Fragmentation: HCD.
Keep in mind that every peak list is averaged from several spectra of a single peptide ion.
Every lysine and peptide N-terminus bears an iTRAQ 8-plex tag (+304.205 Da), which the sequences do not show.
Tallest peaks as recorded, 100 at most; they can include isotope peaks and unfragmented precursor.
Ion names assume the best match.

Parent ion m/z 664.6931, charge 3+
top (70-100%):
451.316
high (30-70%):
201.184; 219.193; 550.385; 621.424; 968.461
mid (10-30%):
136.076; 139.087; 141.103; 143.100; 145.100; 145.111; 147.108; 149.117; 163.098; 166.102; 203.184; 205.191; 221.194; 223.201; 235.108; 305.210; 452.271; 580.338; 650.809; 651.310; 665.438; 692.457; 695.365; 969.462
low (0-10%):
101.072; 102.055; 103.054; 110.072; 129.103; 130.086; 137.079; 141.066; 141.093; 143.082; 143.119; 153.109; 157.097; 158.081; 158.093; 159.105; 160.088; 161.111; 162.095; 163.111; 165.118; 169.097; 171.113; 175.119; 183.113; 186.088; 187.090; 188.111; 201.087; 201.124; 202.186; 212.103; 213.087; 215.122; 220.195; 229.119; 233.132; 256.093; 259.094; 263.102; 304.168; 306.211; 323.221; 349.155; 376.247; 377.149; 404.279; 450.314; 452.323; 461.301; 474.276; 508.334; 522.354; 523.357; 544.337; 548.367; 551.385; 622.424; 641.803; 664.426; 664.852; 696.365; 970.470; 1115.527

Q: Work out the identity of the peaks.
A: 101.072 (imm. Q); 305.210 (whole tag); 306.211 (whole tag M+1); 377.149 (int. DFN); 451.316 (y1); 452.323 (y1 M+1); 550.385 (y2); 551.385 (y2 M+1); 580.338 (b2); 621.424 (y3); 622.424 (y3 M+1); 692.457 (y4); 695.365 (b3); 696.365 (b3 M+1); 968.461 (b6); 969.462 (b6 M+1); 970.470 (b6 M+2); 1115.527 (b7)

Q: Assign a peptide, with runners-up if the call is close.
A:
  FQDGTDFNAAAVK - near certain

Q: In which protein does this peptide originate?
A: Glutathione-binding protein GsiB (gsiB, P75797), residues 98 to 110.

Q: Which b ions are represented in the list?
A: b2, b3, b6 and b7.